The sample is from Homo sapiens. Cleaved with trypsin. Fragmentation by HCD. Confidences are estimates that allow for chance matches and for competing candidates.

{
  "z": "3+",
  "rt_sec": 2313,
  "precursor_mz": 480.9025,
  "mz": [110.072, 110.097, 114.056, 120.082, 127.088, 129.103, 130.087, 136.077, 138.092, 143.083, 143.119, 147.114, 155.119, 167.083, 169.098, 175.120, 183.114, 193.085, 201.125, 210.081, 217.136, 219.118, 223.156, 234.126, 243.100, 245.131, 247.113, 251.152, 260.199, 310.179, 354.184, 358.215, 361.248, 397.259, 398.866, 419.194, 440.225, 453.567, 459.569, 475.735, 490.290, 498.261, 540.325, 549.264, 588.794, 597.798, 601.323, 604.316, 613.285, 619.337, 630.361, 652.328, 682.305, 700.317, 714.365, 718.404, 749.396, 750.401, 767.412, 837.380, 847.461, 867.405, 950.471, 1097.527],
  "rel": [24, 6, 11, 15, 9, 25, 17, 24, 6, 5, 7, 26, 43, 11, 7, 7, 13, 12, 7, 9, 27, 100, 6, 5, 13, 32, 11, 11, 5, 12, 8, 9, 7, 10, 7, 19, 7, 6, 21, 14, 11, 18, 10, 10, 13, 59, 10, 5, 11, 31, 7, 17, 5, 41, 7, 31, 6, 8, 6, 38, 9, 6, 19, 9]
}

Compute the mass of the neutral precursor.
Applying (m/z − 1.00728) × 3 yields 1439.686 Da.

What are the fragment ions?
147.114 y1; 310.179 y2; 498.261 y4; 613.285 y5; 700.317 y6; 837.380 y7; 419.194 y7(2+); 950.471 y8; 475.735 y8(2+); 1097.527 y9; 549.264 y9(2+); 597.798 y10(2+); 398.866 y10(3+); 247.113 b2; 604.316 b5; 129.103 y1-18; 130.087 y1-17; 682.305 y6-18; 588.794 y10-18(2+); 183.114 b2-64; 540.325 b5-64; 219.118 a2; 459.569 prec-64(3+); 217.136 internal PF-28; 223.156 internal LH-28; 245.131 internal PF; 251.152 internal LH; 358.215 internal PFL; 110.072 imm. H; 120.082 imm. F; 136.077 imm. Y

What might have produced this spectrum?
* M[Oxidation]VPFLHSDSTYK, firm, 99%